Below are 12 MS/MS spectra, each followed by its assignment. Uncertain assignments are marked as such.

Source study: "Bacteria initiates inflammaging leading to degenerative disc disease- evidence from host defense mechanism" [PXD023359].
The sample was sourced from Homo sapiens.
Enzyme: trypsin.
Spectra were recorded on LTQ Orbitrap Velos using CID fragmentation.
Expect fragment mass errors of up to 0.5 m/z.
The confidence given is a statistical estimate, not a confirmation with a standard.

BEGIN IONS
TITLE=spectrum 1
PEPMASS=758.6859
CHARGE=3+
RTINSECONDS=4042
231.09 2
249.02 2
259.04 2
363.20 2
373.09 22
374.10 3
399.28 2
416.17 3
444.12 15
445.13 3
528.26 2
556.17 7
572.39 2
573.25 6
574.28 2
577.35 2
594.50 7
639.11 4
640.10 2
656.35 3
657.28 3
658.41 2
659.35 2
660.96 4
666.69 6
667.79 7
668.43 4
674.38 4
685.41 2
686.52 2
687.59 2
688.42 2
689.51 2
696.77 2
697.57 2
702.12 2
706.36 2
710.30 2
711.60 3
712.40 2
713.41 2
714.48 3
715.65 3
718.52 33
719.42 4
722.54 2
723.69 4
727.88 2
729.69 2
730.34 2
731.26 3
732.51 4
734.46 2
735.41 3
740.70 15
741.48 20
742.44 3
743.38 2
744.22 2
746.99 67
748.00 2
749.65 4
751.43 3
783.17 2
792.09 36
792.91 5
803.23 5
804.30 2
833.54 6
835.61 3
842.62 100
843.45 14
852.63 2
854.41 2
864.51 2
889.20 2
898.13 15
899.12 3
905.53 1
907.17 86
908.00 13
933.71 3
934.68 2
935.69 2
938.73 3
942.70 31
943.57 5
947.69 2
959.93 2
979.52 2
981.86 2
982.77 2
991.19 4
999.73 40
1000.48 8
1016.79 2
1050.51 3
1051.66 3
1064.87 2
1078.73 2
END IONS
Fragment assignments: -
Peptide matches: no confident match

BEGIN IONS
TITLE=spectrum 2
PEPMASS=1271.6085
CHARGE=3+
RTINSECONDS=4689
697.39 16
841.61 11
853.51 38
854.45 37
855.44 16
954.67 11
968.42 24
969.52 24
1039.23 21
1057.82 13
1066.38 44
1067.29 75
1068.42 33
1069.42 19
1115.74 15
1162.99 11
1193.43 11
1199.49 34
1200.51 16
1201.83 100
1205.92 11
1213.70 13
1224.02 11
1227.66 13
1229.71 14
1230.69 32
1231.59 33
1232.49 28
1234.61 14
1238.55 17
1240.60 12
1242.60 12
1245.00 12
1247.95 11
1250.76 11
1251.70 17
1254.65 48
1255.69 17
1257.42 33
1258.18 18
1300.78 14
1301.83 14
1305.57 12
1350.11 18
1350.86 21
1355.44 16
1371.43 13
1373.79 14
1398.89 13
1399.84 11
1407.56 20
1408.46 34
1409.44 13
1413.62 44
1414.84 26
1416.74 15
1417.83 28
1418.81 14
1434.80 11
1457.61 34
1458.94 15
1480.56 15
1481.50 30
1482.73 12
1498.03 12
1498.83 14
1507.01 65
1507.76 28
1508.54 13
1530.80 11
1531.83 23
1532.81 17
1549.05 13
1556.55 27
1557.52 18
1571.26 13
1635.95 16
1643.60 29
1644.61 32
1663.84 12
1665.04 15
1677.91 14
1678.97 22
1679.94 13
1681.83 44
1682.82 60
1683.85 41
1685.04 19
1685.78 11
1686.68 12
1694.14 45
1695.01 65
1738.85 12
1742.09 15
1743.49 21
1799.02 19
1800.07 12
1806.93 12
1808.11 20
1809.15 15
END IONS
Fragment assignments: [(1067.29, "y10"), (1694.14, "y29^2+"), (853.51, "y8"), (1068.42, "y10 isotope"), (1230.69, "y11"), (1643.60, "y28^2+"), (968.42, "y9"), (1743.49, "y30^2+"), (1808.11, "y31^2+"), (697.39, "y6"), (1416.74, "y12"), (1480.56, "b25^2+"), (1373.79, "b23^2+")]
Peptide matches:
  TPEVTC[Carbamidomethyl]VVVDVSHEDPEVQ[Deamidated]FKWYVDGVEVHNAK, 0.50
  TPEVTC[Carbamidomethyl]VVVDVSHEDPEVQFKWYVDGVEVHN[Deamidated]AK, 0.05

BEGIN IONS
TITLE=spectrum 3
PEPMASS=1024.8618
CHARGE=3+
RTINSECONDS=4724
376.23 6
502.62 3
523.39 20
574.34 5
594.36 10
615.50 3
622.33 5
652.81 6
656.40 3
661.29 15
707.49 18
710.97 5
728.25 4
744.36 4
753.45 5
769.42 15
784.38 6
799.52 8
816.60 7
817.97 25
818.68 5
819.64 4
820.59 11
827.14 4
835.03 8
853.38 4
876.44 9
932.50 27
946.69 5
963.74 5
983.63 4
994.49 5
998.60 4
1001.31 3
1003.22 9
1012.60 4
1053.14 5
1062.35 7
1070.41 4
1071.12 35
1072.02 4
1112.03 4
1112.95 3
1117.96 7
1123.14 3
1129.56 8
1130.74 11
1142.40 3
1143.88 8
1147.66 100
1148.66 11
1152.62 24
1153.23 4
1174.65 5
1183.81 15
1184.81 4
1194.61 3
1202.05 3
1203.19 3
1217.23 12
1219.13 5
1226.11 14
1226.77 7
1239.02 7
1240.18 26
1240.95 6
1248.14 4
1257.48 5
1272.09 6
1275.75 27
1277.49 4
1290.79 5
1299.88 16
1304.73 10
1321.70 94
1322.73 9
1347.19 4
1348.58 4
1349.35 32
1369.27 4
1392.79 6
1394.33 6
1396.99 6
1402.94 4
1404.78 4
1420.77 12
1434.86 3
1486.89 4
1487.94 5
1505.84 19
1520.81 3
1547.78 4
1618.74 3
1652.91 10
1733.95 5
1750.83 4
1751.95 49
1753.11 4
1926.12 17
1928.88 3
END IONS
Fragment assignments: [(1147.66, "y10"), (1321.70, "y11"), (1751.95, "b14"), (1071.12, "y18^2+"), (1349.35, "b22^2+"), (1275.75, "b21^2+"), (932.50, "b7"), (1240.18, "b20^2+"), (817.97, "b13-H2O^2+"), (1152.62, "y19^2+"), (523.39, "y4"), (1505.84, "b12"), (707.49, "y6"), (1926.12, "b15"), (1299.88, "y21^2+"), (661.29, "y11^2+"), (769.42, "b6"), (1183.81, "b19^2+"), (1226.11, "y20^2+"), (1217.23, "y20-H2O^2+"), (1420.77, "y12"), (1148.66, "y10 isotope"), (820.59, "y7"), (594.36, "y5"), (1652.91, "b13"), (1304.73, "y11-NH3"), (1322.73, "y11 isotope"), (1003.22, "b16-H2O^2+"), (876.44, "b14^2+"), (835.03, "y14^2+"), (1129.56, "y10-H2O"), (1392.79, "b23^2+"), (784.38, "y13^2+"), (376.23, "y3"), (622.33, "b5"), (1733.95, "b14-H2O"), (710.97, "y12^2+"), (574.34, "y10^2+"), (753.45, "b12^2+"), (1174.65, "b19-H2O^2+"), (1404.78, "b11"), (1753.11, "b14 isotope")]
Peptide matches:
  YVVLFFYPLDFTFVC[Propionamide]PTEIIAFSNR, 0.90
Elemental formula: C151H214N30O37S | Taxon: Homo sapiens

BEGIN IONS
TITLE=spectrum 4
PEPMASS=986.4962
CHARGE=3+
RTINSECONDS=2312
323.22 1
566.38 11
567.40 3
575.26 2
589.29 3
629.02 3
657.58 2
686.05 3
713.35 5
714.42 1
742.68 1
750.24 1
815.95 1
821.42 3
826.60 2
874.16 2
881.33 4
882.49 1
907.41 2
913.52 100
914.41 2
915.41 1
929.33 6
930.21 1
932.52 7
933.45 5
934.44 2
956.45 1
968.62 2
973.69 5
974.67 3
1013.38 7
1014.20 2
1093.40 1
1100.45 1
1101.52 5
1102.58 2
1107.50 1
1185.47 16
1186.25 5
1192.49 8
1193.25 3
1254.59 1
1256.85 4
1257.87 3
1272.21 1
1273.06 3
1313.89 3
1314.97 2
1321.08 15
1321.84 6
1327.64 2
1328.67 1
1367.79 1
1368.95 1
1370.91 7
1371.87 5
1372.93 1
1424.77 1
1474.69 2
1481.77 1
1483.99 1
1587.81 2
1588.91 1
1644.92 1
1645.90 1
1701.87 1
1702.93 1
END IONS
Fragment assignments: [(913.52, "y25^3+"), (1185.47, "y22^2+"), (1321.08, "y24^2+"), (566.38, "y5"), (1370.91, "y13"), (929.33, "y17^2+"), (973.69, "y8"), (1101.52, "b10"), (933.45, "b8"), (1371.87, "y13 isotope"), (1256.85, "y11"), (629.02, "y11^2+"), (589.29, "b5"), (567.40, "y5 isotope"), (974.67, "y8 isotope"), (1257.87, "y11 isotope"), (686.05, "y13^2+"), (1313.89, "y12"), (657.58, "y12^2+"), (1587.81, "b14"), (1102.58, "b10 isotope"), (1474.69, "b13"), (1327.64, "b12"), (1314.97, "y12 isotope"), (1588.91, "b14 isotope"), (1328.67, "b12 isotope")]
Peptide matches:
  YGPPC[Propionamide]PSC[Carbamidomethyl]PAPEFLGGPSVFLFPPKPK, 0.90
Elemental formula: C141H205N31O35S2 | Taxon: Homo sapiens

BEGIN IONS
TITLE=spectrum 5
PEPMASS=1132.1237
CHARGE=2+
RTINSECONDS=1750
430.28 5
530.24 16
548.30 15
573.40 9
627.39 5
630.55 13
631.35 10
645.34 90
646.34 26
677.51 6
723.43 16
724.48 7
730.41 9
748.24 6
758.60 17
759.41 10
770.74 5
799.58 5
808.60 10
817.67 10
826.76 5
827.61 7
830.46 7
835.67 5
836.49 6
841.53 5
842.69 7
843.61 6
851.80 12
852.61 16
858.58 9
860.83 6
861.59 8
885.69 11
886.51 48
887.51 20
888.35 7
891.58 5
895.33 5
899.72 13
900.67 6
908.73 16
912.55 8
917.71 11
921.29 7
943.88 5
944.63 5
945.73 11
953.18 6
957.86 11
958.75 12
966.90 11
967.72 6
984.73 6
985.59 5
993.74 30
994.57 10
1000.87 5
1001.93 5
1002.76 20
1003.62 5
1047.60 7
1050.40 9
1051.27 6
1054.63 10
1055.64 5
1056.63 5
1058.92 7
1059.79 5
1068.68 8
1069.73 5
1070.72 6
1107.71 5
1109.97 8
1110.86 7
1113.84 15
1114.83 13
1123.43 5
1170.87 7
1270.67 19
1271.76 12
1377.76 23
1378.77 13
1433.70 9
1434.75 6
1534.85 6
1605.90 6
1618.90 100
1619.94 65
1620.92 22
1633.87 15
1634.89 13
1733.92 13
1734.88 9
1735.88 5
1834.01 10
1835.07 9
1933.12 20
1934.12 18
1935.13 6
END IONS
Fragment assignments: [(1618.90, "y15"), (645.34, "b5"), (1619.94, "y15 isotope"), (886.51, "b7"), (646.34, "b5 isotope"), (1377.76, "y13"), (1933.12, "b17"), (887.51, "b7 isotope"), (1270.67, "b11"), (1934.12, "b17 isotope"), (758.60, "b6"), (530.24, "b4"), (1633.87, "b14"), (1733.92, "y16"), (1378.77, "y13 isotope"), (1634.89, "b14 isotope"), (630.55, "y6"), (1271.76, "b11 isotope"), (917.71, "b16^2+"), (945.73, "y17^2+"), (759.41, "b6 isotope"), (1834.01, "b16"), (817.67, "b14^2+"), (1054.63, "b9"), (858.58, "a7 or y16-H2O^2+"), (1433.70, "b12"), (1734.88, "y16 isotope"), (1835.07, "b16 isotope"), (730.41, "a6"), (830.46, "y8"), (1534.85, "b13"), (1605.90, "a14"), (1434.75, "b12 isotope"), (627.39, "b5-H2O"), (430.28, "y4"), (1055.64, "b9 isotope")]
Peptide matches:
  YPLRN[Deamidated]LQPASEYTVSLVAIK, 0.98
Elemental formula: C104H167N25O31 | Taxon: Homo sapiens

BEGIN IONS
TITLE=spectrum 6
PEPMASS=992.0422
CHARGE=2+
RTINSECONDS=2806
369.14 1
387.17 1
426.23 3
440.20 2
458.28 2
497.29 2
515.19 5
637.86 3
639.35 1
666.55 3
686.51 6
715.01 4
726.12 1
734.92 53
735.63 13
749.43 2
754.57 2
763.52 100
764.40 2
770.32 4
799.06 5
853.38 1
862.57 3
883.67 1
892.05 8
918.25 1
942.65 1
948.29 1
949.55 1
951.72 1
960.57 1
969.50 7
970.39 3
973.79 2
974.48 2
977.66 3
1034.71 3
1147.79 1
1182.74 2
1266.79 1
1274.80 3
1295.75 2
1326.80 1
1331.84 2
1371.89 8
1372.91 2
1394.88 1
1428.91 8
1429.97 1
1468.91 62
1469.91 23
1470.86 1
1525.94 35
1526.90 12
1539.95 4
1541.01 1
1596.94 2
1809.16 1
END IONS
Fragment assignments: [(1468.91, "y13"), (734.92, "y13^2+"), (1469.91, "y13 isotope"), (1371.89, "y12"), (686.51, "y12^2+"), (1539.95, "y14"), (977.66, "y8"), (862.57, "y7"), (1274.80, "y11"), (426.23, "b3-H2O"), (637.86, "y11^2+"), (1372.91, "y12 isotope"), (497.29, "b4-H2O"), (1596.94, "b14"), (1541.01, "y14 isotope")]
Peptide matches:
  [Carbamidomethyl]-VTWAPPPSIDLTNFLVR, 0.50
  VTWAPPPSID[Carbamidomethyl]LTNFLVR, 0.15

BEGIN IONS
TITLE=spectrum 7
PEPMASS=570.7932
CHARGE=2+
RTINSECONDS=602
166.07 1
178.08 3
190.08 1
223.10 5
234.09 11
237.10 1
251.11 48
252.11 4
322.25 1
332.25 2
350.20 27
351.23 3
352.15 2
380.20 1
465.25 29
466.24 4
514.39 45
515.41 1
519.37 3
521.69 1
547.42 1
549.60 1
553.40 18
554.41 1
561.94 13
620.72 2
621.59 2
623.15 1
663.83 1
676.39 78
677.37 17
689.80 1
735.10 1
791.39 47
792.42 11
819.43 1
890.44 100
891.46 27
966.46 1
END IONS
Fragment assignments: [(890.44, "y7"), (676.39, "y5"), (251.11, "b2"), (791.39, "y6"), (514.39, "y8^2+"), (465.25, "b4"), (891.46, "y7 isotope"), (350.20, "b3"), (677.37, "y5 isotope"), (561.94, "precursor-H2O^2+"), (234.09, "b2-NH3"), (792.42, "y6 isotope"), (223.10, "a2"), (466.24, "b4 isotope"), (351.23, "b3 isotope"), (332.25, "b3-H2O"), (966.46, "b8"), (819.43, "b7")]
Peptide matches:
  LHVDPE[Methyl]NFR, 0.85
Elemental formula: C51H77N15O15

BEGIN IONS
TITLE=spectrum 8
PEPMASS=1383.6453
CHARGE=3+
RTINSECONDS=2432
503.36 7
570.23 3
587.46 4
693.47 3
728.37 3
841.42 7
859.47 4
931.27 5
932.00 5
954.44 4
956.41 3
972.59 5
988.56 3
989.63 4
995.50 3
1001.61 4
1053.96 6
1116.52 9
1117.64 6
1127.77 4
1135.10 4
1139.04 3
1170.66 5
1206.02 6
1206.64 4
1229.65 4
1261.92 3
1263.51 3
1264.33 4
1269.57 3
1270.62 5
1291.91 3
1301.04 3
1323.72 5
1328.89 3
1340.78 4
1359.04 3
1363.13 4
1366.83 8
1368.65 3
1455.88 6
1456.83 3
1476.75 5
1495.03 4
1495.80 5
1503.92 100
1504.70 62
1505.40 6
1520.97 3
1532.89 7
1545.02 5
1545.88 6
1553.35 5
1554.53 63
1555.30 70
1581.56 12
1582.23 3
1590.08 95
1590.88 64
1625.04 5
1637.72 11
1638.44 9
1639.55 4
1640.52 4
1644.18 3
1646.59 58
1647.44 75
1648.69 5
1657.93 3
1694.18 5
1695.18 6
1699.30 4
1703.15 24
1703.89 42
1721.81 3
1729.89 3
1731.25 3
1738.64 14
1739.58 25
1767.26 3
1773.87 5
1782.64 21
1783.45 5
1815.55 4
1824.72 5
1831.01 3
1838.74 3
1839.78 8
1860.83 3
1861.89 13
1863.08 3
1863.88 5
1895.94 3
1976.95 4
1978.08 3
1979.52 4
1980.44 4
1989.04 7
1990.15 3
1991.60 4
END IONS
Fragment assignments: [(1503.92, "y26^2+"), (1590.08, "y28^2+"), (1554.53, "y27^2+"), (1646.59, "y29^2+"), (1703.15, "y30^2+"), (1738.64, "y31^2+ or b16"), (1861.89, "y16"), (1581.56, "b29^2+"), (1637.72, "y29-NH3^2+ or y29-H2O^2+"), (1116.52, "y10"), (503.36, "y4"), (1206.02, "y21^2+"), (1117.64, "y10 isotope"), (1170.66, "y20^2+"), (954.44, "b9-NH3"), (1976.95, "y17"), (1135.10, "y19^2+"), (988.56, "y8"), (1863.08, "y16 isotope"), (1978.08, "y17 isotope"), (570.23, "b5-NH3")]
Peptide matches:
  AC[Carbamidomethyl]LQNSAIIATPEQLQAAYEDGFHQ[Deamidated]C[Carbamidomethyl]DAGWLADQTVR, 0.70
  AC[Carbamidomethyl]LQNSAIIATPEQLQAAYEDGFHQC[Carbamidomethyl]DAGWLADQ[Deamidated]TVR, 0.15
Taxon: Homo sapiens

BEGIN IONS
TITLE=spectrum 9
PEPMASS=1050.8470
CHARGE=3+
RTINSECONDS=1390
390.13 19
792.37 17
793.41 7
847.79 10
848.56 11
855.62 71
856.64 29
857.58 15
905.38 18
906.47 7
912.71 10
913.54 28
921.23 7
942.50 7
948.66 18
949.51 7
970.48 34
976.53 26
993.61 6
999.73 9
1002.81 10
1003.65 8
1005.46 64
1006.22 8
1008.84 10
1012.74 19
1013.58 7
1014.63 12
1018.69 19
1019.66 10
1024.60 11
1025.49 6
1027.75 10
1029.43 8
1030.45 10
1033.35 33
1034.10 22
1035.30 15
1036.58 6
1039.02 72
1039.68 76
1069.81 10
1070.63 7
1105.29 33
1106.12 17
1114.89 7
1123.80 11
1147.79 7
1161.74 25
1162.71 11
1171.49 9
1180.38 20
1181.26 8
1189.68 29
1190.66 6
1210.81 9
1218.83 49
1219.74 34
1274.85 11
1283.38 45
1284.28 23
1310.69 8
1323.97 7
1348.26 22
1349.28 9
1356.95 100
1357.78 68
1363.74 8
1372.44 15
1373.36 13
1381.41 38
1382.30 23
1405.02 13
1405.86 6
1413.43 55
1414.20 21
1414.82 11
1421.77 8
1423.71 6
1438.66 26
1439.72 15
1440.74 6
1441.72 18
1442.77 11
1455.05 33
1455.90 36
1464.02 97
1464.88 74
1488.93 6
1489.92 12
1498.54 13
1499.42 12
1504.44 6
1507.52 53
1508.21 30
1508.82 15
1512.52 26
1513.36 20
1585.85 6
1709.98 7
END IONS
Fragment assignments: [(1356.95, "y22^2+"), (1464.02, "y24^2+"), (855.62, "y13^2+"), (1005.46, "y25^3+"), (1413.43, "y23^2+"), (1507.52, "y25^2+"), (1218.83, "y20^2+"), (1283.38, "y21^2+"), (1381.41, "b23^2+"), (1105.29, "y18^2+"), (1438.66, "y11"), (1161.74, "y19^2+"), (1180.38, "b20^2+"), (1018.69, "y8"), (1012.74, "y16^2+"), (390.13, "y3"), (905.38, "y7"), (948.66, "y15^2+"), (1441.72, "b13"), (792.37, "y6"), (1439.72, "y11 isotope"), (1123.80, "b19^2+"), (1442.77, "b13 isotope"), (1019.66, "y8 isotope"), (1069.81, "y17^2+"), (1002.81, "b17^2+"), (1421.77, "y11-NH3"), (1310.69, "y10"), (942.50, "b8"), (793.41, "y6 isotope"), (1323.97, "b22^2+"), (1147.79, "y9"), (1709.98, "y13"), (906.47, "y7 isotope"), (1423.71, "b13-H2O"), (1488.93, "b25^2+"), (993.61, "b17-H2O^2+")]
Peptide matches:
  HSTIFENLANKADRDQYELLC[Propionamide]LDNTR, 0.70

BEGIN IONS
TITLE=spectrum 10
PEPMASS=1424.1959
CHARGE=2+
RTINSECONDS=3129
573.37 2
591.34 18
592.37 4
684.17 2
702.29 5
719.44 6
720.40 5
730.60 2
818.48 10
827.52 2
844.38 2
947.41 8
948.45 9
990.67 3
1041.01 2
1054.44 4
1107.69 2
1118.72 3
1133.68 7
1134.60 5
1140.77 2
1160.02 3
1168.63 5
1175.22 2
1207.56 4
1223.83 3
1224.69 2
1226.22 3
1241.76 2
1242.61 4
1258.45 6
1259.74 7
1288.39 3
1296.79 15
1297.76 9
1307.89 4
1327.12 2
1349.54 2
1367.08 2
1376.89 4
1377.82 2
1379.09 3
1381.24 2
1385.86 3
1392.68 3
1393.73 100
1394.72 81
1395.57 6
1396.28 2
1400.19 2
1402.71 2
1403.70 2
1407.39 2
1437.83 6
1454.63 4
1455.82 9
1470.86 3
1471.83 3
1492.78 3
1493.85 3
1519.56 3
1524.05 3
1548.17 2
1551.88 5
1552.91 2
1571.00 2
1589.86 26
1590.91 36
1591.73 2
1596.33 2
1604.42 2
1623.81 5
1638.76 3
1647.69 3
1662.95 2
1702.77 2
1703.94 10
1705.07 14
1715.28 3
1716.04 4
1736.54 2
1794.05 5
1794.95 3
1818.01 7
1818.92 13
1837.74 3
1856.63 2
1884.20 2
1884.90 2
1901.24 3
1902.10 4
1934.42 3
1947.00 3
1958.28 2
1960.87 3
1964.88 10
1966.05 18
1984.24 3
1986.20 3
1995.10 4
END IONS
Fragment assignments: [(1393.73, "y11"), (1394.72, "y11 isotope"), (1589.86, "y13"), (591.34, "y5"), (1296.79, "y10"), (1964.88, "y16"), (1703.94, "y14"), (818.48, "y7"), (1297.76, "y10 isotope"), (947.41, "y8"), (1133.68, "y9"), (1818.01, "y15"), (719.44, "y6"), (1437.83, "b13-NH3"), (1134.60, "y9 isotope"), (1551.88, "b14"), (1454.63, "b13"), (592.37, "y5 isotope"), (1947.00, "y16-H2O"), (1492.78, "y12"), (1552.91, "b14 isotope"), (573.37, "y5-H2O")]
Peptide matches:
  AYYN[Deamidated]GISLFNNPVPYWEVQPATFR, 0.35
  AYYNGISLFNN[Deamidated]PVPYWEVQPATFR, 0.30
  AYYNGISLFN[Deamidated]NPVPYWEVQPATFR, 0.25
Taxon: Homo sapiens

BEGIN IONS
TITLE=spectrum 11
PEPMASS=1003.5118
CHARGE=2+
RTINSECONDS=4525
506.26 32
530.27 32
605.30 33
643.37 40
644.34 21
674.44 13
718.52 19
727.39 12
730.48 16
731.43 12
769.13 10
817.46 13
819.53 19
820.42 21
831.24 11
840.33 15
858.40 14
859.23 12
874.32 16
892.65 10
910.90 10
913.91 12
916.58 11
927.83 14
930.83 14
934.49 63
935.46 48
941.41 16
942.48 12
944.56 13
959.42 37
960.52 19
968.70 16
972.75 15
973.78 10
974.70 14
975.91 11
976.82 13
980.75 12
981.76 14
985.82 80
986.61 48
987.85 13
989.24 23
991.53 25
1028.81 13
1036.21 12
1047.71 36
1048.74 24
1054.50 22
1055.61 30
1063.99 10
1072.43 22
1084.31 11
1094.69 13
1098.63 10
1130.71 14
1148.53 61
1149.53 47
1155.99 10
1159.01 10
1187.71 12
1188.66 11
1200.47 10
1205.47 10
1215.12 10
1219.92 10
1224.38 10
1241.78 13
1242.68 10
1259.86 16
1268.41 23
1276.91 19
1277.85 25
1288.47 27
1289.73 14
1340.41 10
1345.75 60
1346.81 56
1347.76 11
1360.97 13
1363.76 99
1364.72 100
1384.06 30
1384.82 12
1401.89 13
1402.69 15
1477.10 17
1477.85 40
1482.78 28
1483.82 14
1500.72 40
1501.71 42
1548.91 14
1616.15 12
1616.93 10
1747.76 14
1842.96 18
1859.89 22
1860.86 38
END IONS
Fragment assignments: -
Peptide matches: no peptide assigned

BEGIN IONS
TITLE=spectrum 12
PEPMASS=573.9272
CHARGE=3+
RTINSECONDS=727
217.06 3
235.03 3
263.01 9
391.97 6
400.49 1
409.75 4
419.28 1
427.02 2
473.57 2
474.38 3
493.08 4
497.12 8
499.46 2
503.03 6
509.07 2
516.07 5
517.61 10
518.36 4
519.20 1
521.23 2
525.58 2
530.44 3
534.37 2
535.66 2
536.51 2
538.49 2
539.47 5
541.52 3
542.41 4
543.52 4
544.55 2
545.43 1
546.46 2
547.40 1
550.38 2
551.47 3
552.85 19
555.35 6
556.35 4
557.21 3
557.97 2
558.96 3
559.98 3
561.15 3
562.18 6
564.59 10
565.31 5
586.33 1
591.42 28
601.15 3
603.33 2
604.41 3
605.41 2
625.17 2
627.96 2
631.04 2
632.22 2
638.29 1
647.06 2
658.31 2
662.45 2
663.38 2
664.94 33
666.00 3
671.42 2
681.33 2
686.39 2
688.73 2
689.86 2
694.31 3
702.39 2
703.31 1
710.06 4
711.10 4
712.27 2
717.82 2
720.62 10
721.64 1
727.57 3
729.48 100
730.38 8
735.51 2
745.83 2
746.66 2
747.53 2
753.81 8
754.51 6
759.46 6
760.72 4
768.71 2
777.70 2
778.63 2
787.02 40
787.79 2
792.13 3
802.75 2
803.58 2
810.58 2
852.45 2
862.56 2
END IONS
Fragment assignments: [(729.48, "y13^2+"), (787.02, "y14^2+"), (664.94, "y12^2+"), (591.42, "y11^2+"), (720.62, "y13-H2O^2+ or y13-NH3^2+"), (517.61, "y10^2+"), (263.01, "b2"), (391.97, "b3"), (516.07, "y5"), (235.03, "a2")]
Peptide matches:
  FDEFFSEGC[Propionamide]APGSKK, 0.65